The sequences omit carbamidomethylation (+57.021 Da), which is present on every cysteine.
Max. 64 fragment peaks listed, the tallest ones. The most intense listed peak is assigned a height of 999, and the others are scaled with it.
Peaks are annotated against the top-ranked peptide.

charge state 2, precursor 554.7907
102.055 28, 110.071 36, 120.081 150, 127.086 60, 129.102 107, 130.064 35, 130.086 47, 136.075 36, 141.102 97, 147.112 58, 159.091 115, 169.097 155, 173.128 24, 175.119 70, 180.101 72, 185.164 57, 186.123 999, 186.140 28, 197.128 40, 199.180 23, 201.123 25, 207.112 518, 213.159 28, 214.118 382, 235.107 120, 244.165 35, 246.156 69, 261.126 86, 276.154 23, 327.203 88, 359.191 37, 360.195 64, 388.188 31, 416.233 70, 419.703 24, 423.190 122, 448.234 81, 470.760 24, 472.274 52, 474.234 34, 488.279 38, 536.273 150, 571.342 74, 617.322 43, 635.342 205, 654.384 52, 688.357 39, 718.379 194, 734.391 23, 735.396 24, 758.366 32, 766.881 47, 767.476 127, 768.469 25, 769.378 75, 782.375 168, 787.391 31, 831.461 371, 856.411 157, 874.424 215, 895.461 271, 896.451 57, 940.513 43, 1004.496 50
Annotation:
147.112  y1 +K
276.154  y2 +E
423.190  y3 +M(+15.99)
536.273  y4 +L
635.342  y5 +V
782.375  y6 +M(+15.99)
895.461  y7 +L
448.234  y7²⁺
214.118  b2 +NV
327.203  b3 +L
474.234  b4 +M(+15.99)
129.102  y1-H2O
130.086  y1-NH3
359.191  y3-CH4SO
472.274  y4-CH4SO
571.342  y5-CH4SO
718.379  y6-CH4SO
831.461  y7-CH4SO
416.233  y7-CH4SO²⁺
186.123  a2
185.164  VL-CO internal
213.159  VL internal
261.126  LM(+15.99) internal
360.195  VLM(+15.99) internal
102.055  imm(E)
Hits:
* NVLM(+15.99)VLM(+15.99)EK | 99%
Error: +0.0 ppm
Matched intensity: 57%
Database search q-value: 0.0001

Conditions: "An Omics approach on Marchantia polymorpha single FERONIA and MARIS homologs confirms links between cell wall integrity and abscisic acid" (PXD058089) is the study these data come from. Derived from Marchantia polymorpha. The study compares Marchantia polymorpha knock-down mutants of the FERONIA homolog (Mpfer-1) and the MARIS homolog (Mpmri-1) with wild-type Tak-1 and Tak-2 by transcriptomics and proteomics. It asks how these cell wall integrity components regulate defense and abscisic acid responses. Conditions of this sample: run type: fraction series; material: thallus with rhizoids; pooled conditions: Tak-1, Tak-2, Mpfer-1, Mpmri-1; extract: strong cation exchange fractionation; fraction: SCX fraction 8. Digestion was done with trypsin. Data were collected with HCD fragmentation on Q Exactive Plus.